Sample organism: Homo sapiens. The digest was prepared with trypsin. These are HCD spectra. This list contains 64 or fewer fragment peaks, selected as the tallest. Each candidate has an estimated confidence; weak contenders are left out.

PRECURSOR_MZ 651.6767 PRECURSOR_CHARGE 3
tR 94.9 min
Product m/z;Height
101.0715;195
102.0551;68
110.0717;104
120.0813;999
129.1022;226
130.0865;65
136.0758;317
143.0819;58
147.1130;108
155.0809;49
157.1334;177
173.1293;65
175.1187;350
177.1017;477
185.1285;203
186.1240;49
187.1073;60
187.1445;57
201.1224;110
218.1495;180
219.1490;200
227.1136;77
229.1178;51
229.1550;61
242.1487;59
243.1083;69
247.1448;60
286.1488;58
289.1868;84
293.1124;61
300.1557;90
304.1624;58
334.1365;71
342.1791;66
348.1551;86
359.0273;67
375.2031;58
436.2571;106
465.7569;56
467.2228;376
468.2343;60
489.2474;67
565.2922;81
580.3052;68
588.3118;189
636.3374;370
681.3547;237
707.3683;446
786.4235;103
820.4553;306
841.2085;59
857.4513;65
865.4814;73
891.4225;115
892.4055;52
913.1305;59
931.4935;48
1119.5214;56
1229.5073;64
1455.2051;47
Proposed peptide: FVQNVTSDLQLAAEFAAK picked at isotope +1
Match confidence: fairly high
Elemental formula: C88H138N22O28; Theoretical neutral mass: 1951.0051 Da; Cleavages seen: 13 of 17; Protein's organism: Homo sapiens; Observed mass: 1952.008 Da (M+1 peak); Residues whose order the peaks leave open: F1-V2, T6-D8, L9-Q10
Peak assignments: 120.0813 [immonium F], 707.3683 [y7], 636.3374 [y6], 820.4553 [y8], 129.1022 [y1-H2O], 185.1285 [int LA], 219.1490 [a2], 101.0715 [immonium Q], 588.3118 [b5], 218.1495 [y2], 157.1334 [int LA-CO], 891.4225 [b8], 201.1224 [y2-NH3], 147.1130 [y1], 436.2571 [y4], 348.1551 [int AEF], 289.1868 [y3], 565.2922 [y5], 243.1083 [int QN], 580.3052 [y11-NH3 2+], 102.0551 [immonium E], 489.2474 [b4], 342.1791 [int VQN], 130.0865 [y1-NH3], 247.1448 [b2], 242.1487 [int LQ], 375.2031 [b3], 143.0819 [int AA], 465.7569 [y9-H2O 2+], 229.1178 [int DL], 931.4935 [y9-NH3]